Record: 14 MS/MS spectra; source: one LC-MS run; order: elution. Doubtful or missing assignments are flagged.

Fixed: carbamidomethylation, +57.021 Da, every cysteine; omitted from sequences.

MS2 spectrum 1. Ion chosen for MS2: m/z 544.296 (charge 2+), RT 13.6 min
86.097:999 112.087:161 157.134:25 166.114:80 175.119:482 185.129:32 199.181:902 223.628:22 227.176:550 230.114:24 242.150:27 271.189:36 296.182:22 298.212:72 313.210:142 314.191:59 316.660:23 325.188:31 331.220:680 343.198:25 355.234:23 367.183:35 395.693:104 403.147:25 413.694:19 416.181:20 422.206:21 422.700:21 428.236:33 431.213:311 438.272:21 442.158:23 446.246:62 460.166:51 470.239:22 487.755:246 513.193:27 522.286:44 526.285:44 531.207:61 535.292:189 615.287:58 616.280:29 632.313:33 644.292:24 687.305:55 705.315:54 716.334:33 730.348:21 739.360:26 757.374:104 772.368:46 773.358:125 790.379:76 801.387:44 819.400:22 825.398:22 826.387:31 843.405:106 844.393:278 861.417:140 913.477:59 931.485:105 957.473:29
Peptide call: LLAGTGEDRR
Chance of being right: 99%
Fragment annotation:
- Imm-L/I, 86.097
- a(2), 199.181
- y(2), 331.220
- b(2), 227.176
- y(1), 175.119
- y(8)^2, 431.213
- y(8)-NH3, 844.393
- y(9)^2, 487.755
- precursor-H2O^2, 535.292
- Imm-R-NH3, 112.087
- y(2)-H2O, 313.210
- y(8), 861.417
- y(7)-NH3, 773.358
- y(8)-H2O, 843.405
- b(8), 757.374
- y(7)^2, 395.693
- y(7), 790.379
- b(3), 298.212
- y(3), 446.246
- y(2)-NH3, 314.191
- b(9), 913.477
- y(5)-NH3, 615.287
- y(7)-H2O, 772.368
- y(6)^2, 367.183
- y(5), 632.313
- y(6)-NH3, 716.334
- y(3)-H2O, 428.236
- internal-LA, 185.129
- y(9)-NH3, 957.473
- internal-LAG, 242.150
- b(8)-H2O, 739.360
- internal-LAGT, 343.198
- internal-LA-CO, 157.134
- internal-TGED, 403.147
- internal-AGT, 230.114
- y(5)^2, 316.660
- b(4), 355.234
- b(5)-H2O, 438.272
- y(8)-NH3^2, 422.700
- y(8)-H2O^2, 422.206

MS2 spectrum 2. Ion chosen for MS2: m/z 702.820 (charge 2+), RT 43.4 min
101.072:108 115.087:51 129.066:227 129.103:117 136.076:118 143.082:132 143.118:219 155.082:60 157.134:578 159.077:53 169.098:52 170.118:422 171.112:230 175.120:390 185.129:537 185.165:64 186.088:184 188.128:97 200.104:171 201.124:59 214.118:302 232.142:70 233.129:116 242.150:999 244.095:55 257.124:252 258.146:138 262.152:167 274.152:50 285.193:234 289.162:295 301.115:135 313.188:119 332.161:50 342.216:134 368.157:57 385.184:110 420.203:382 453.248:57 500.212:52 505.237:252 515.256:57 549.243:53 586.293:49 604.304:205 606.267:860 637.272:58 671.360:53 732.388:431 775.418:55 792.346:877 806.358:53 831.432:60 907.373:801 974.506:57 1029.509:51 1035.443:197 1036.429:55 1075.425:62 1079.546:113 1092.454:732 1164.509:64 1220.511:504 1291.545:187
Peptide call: IAGAGQDWGEMGGR
Chance of being right: 99%
Fragment annotation:
- b(3), 242.150
- y(7), 792.346
- y(6), 606.267
- y(8), 907.373
- y(10), 1092.454
- a(2), 157.134
- b(2), 185.129
- y(12), 1220.511
- y(1), 175.120
- y(4), 420.203
- y(3), 289.162
- internal-AGQ, 257.124
- a(4), 285.193
- internal-AG, 129.066
- y(13), 1291.545
- internal-GQ, 186.088
- internal-AGA, 200.104
- internal-GQD, 301.115
- b(4), 313.188
- Imm-Q, 101.072
- y(2), 232.142
- y(10)-NH3, 1075.425
- y(13)-H2O^2, 637.272
- internal-QD, 244.095
- y(5), 549.243

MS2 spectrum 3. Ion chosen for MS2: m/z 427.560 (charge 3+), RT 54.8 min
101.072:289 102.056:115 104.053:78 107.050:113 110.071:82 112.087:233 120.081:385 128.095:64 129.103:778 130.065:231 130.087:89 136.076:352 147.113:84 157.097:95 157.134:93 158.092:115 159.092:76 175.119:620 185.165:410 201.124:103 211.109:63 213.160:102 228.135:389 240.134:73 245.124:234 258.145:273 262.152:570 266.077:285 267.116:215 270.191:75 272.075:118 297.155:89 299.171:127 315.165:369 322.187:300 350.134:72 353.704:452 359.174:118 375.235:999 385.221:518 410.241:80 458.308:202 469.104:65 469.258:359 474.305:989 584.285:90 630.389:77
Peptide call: VQMYEGVVISR
Chance of being right: 99%
Fragment annotation:
- y(3), 375.235
- y(4), 474.305
- y(1), 175.119
- y(2), 262.152
- b(2), 228.135
- Imm-Y, 136.076
- Imm-Q, 101.072
- y(2)-NH3, 245.124
- Imm-R-NH3, 112.087
- b(3), 359.174
- Imm-E, 102.056
- y(1)-NH3, 158.092
- Imm-M, 104.053
- y(6), 630.389
- internal-YEG, 350.134
- b(2)-NH3, 211.109

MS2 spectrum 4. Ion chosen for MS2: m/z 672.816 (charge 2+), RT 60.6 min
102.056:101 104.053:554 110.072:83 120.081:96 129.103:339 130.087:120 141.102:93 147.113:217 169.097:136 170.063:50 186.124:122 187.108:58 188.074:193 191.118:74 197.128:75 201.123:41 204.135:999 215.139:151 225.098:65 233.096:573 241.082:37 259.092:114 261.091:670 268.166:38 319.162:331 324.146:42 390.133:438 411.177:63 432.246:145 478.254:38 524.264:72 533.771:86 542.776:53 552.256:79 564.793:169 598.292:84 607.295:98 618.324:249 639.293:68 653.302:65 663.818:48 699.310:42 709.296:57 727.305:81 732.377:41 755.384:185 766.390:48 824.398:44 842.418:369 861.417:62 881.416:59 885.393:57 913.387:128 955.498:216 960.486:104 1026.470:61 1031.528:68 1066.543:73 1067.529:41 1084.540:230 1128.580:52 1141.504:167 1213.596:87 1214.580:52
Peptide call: MEELSHWIDGK
Chance of being right: 99%
Fragment annotation:
- y(2), 204.135
- b(2), 261.091
- a(2), 233.096
- Imm-M, 104.053
- b(3), 390.133
- y(7), 842.418
- y(1)-H2O, 129.103
- y(3), 319.162
- y(5), 618.324
- y(9), 1084.540
- y(1), 147.113
- y(8), 955.498
- y(6), 755.384
- b(9), 1141.504
- y(4), 432.246
- b(7), 913.387
- y(2)-H2O, 186.124
- y(1)-NH3, 130.087
- internal-EE, 259.092
- Imm-E, 102.056
- y(10)^2, 607.295
- y(10), 1213.596
- y(9)-H2O^2, 533.771
- y(10)-H2O^2, 598.292
- Imm-H, 110.072
- b(6), 727.305
- internal-HWID, 552.256
- y(9)-H2O, 1066.543
- internal-LSHW, 524.264
- internal-SH, 225.098
- internal-SHW, 411.177
- b(8), 1026.470
- y(2)-NH3, 187.108
- a(7), 885.393
- b(6)-H2O, 709.296
- y(9)^2, 542.776
- precursor-H2O^2, 663.818
- y(7)-H2O, 824.398
- internal-HW, 324.146
- a(6), 699.310
- internal-LS, 201.123
- y(9)-NH3, 1067.529
- y(8)^2, 478.254
- internal-EE-H2O, 241.082

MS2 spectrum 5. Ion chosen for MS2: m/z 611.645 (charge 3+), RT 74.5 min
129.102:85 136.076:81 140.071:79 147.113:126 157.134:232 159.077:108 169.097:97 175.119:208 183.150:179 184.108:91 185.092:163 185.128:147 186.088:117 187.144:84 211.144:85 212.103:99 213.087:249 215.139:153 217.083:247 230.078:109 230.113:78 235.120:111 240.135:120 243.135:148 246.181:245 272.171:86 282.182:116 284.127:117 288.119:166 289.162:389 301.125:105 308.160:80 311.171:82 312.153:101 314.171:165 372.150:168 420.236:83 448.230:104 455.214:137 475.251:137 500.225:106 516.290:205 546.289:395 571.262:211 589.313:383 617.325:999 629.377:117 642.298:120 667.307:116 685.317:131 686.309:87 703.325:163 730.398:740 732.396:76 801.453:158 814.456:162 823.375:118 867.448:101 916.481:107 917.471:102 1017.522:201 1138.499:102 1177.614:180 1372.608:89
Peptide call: ASTNDTLITDAIAANDVK
Chance of being right: 99%
Fragment annotation:
- y(6), 617.325
- y(5), 546.289
- y(2), 246.181
- y(10), 1017.522
- internal-AAND, 372.150
- internal-TDA, 288.119
- b(7), 703.325
- y(8), 801.453
- y(4), 475.251
- b(7)-H2O, 685.317
- y(1), 147.113
- b(2), 159.077
- y(9), 916.481
- y(1)-H2O, 129.102

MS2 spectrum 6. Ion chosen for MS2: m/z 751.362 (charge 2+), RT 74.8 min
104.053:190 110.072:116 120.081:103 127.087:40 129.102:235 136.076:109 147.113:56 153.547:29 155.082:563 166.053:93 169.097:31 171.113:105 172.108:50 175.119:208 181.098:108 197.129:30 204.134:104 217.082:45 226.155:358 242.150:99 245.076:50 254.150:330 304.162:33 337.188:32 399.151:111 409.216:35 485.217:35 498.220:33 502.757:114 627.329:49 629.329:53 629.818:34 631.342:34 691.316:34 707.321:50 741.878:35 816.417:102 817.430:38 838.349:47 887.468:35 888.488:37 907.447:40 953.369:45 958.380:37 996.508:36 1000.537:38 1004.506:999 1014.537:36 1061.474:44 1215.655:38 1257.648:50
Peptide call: DEPGVPFEVVEER
Chance of being right: 99%
Fragment annotation:
- y(8), 1004.506
- internal-PGV, 254.150
- y(1), 175.119
- y(8)^2, 502.757
- b(4), 399.151
- Imm-F, 120.081
- y(11)^2, 629.329
- b(2), 245.076
- y(11), 1257.648
- a(2), 217.082
- y(7), 907.447
- y(5), 631.342
- y(2), 304.162
- b(5), 498.220

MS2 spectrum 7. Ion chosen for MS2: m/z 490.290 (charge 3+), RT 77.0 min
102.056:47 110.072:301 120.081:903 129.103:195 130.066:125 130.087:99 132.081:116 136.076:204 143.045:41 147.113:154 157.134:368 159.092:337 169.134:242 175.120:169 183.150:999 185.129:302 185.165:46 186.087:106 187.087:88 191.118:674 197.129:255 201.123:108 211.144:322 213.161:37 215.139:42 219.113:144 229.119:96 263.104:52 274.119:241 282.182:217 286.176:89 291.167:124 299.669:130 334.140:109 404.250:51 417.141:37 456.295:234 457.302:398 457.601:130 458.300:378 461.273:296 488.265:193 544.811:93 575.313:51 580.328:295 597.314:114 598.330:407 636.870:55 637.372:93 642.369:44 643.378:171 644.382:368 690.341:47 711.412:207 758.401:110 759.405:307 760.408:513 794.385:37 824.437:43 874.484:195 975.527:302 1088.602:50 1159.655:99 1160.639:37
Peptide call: VPIALTYIHGIGSK
Chance of being right: 99%
Fragment annotation:
- y(6), 598.330
- y(9), 975.527
- Imm-H, 110.072
- y(5), 461.273
- y(11)^2, 580.328
- b(2), 197.129
- a(2), 169.134
- internal-PIA, 282.182
- y(7), 711.412
- Imm-Y, 136.076
- y(8), 874.484
- y(1)-H2O, 129.103
- y(9)^2, 488.265
- y(1), 147.113
- y(6)^2, 299.669
- y(3), 291.167
- y(1)-NH3, 130.087
- y(11), 1159.655
- y(10)^2, 544.811
- internal-ALT, 286.176
- y(12)^2, 636.870
- y(4), 404.250
- y(10), 1088.602

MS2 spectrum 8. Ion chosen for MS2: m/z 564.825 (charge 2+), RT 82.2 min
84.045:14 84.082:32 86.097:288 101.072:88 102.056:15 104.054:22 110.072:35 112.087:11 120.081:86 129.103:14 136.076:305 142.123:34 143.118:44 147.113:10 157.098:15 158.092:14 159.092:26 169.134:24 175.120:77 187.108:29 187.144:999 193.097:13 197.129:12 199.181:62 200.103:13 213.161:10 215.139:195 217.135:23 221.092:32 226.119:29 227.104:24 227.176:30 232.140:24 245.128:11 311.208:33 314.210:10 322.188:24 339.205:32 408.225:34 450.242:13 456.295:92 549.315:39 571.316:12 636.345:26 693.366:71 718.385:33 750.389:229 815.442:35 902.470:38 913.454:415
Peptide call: LLSPFDPALR
Chance of being right: 99%
Fragment annotation:
- Imm-L/I, 86.097
- y(4), 456.295
- Imm-F, 120.081
- y(1), 175.120
- a(2), 199.181
- y(8), 902.470
- y(7), 815.442
- y(7)^2, 408.225
- y(6), 718.385
- b(2), 227.176
- y(1)-NH3, 158.092
- y(5), 571.316
- Imm-R-NH3, 112.087
- b(3), 314.210

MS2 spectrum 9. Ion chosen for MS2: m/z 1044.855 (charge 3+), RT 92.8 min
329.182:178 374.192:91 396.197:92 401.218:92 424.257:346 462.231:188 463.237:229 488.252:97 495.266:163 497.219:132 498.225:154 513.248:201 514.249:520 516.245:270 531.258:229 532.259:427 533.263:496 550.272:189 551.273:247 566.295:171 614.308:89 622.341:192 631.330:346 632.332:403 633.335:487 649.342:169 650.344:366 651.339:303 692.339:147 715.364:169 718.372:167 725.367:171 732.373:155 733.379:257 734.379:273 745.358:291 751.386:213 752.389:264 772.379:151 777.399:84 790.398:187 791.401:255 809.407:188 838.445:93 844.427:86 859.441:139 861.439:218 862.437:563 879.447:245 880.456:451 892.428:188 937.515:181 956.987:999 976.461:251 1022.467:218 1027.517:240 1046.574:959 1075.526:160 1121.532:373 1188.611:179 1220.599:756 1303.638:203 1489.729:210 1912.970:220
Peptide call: AGISFGKDDMVVPPTKWDLVEETQDQVK
Chance of being right: 90%
Fragment annotation:
- y(16)^2, 956.987
- b(12), 1220.599
- b(11), 1121.532
- internal-PPTK, 424.257
- y(12)^2, 745.358
- y(8), 976.461
- internal-TKWD, 531.258
- y(16), 1912.970
- b(10), 1022.467
- y(12), 1489.729
- y(11), 1303.638
- y(13)^2, 809.407
- y(10), 1188.611
- b(4), 329.182
- internal-PPTKWD, 725.367
- y(6), 718.372
- y(9), 1075.526

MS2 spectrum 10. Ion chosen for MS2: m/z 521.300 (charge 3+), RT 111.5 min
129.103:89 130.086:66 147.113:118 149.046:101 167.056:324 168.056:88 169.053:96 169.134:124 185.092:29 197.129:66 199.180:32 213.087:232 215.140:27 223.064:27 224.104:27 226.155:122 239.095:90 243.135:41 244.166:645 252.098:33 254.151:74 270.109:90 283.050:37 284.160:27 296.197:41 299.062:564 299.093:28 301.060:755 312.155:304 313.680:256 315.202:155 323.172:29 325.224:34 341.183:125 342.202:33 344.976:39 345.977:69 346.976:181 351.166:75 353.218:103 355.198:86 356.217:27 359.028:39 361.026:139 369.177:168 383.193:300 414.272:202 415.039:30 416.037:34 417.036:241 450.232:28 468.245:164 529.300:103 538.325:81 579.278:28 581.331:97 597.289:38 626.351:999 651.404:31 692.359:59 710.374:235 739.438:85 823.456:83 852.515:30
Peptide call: DGPVVIELLPDVAPK
Chance of being right: 98%
Fragment annotation:
- y(6), 626.351
- y(2), 244.166
- internal-PDV, 312.155
- internal-PDVA, 383.193
- y(6)^2, 313.680
- b(7), 710.374
- internal-PD, 213.087
- y(4), 414.272
- b(4), 369.177
- b(5), 468.245
- y(3), 315.202
- a(4), 341.183
- internal-PV-CO, 169.134
- y(2)-H2O, 226.155
- y(1), 147.113
- internal-GPVV, 353.218
- y(5), 529.300
- b(6), 581.331
- b(3), 270.109
- y(1)-H2O, 129.103
- y(7), 739.438
- b(8), 823.456
- internal-PVVIE, 538.325
- b(4)-H2O, 351.166
- internal-GPV, 254.151
- y(1)-NH3, 130.086
- internal-PV, 197.129
- b(7)-H2O, 692.359
- internal-IE, 243.135
- internal-PVV, 296.197
- b(3)-H2O, 252.098
- internal-VIE, 342.202
- internal-PVVIEL, 651.404
- y(8), 852.515
- internal-PD-CO, 185.092
- b(5)-H2O, 450.232
- internal-IE-CO, 215.140
- internal-IEL, 356.217

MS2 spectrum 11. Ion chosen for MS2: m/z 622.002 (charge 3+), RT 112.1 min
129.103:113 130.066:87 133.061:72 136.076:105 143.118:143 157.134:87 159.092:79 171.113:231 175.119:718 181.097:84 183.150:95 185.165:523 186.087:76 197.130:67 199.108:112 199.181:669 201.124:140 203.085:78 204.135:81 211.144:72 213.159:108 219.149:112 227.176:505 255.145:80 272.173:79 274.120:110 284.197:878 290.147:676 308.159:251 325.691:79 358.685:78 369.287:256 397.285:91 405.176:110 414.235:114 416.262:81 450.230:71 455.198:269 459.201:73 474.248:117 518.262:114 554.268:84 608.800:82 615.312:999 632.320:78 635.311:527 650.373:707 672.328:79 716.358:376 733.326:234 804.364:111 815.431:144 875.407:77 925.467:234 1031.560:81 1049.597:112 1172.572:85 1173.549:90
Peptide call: ILGLPTPPMEVTPLDDR
Chance of being right: 99%
Fragment annotation:
- y(5), 615.312
- b(3), 284.197
- y(1), 175.119
- y(2), 290.147
- a(2), 199.181
- y(11)^2, 635.311
- b(2), 227.176
- y(6), 716.358
- internal-PPME, 455.198
- a(4), 369.287
- y(5)^2, 308.159
- internal-LG, 171.113
- y(7), 815.431
- internal-LG-CO, 143.118
- internal-VT, 201.124
- y(4), 518.262
- internal-PT, 199.108
- y(3), 405.176
- internal-LP-CO, 183.150
- b(4), 397.285
- y(10), 1172.572
- internal-PPMEV, 554.268
- internal-PT-H2O, 181.097
- b(10)-H2O, 1031.560
- y(6)^2, 358.685
- internal-LP, 211.144

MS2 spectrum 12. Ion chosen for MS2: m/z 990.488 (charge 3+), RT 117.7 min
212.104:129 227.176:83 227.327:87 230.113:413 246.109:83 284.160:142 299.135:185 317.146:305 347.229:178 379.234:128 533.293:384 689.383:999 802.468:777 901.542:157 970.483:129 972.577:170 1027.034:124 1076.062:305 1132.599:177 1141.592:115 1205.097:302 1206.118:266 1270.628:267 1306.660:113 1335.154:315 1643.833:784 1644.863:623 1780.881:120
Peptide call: LSTGAMEEVLASHPDVAECAVIGVADSLK
Chance of being right: 90%
Fragment annotation:
- y(7), 689.383
- y(16), 1643.833
- y(8), 802.468
- internal-TGA, 230.113
- y(5), 533.293
- y(21)^2, 1076.062
- internal-STGA, 317.146
- y(23)^2, 1205.097
- y(24)^2, 1270.628
- y(3), 347.229
- y(11), 1132.599
- y(10), 972.577
- y(9), 901.542
- b(3)-H2O, 284.160
- internal-TGA-H2O, 212.104
- y(17), 1780.881
- internal-STG, 246.109

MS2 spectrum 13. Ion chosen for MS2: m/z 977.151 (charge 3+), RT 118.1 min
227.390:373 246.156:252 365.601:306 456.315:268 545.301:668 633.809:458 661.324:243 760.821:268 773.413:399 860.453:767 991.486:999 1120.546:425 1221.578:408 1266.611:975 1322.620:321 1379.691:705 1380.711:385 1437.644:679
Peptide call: DVAPMRPAEDALLLDTTEMSIDEAVAR
Chance of being right: 90%
Fragment annotation:
- y(9), 991.486
- b(12), 1266.611
- y(8), 860.453
- b(13), 1379.691
- y(13), 1437.644
- y(5), 545.301
- b(12)^2, 633.809
- y(10), 1120.546
- y(11), 1221.578
- y(7), 773.413
- y(12), 1322.620
- y(2), 246.156

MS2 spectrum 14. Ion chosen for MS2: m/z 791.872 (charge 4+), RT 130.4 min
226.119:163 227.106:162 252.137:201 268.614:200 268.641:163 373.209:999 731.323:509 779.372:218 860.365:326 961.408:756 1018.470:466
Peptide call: KDISFAEMAQLALHYAMDPATEENDPEK
Chance of being right: 60%
Fragment annotation:
- y(3), 373.209
- y(8), 961.408
- y(6), 731.323
- y(7), 860.365
- b(2)-H2O, 226.119
- b(2)-NH3, 227.106

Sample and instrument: Taxon: Paracoccus denitrificans PD1222. Experimental condition: strain: PD1222; material: cells; time: mid-exponential phase; extract: SDS lysate, tryptic peptides (SP3). Enzymatic digestion was performed using trypsin. The measurements were made on Q Exactive.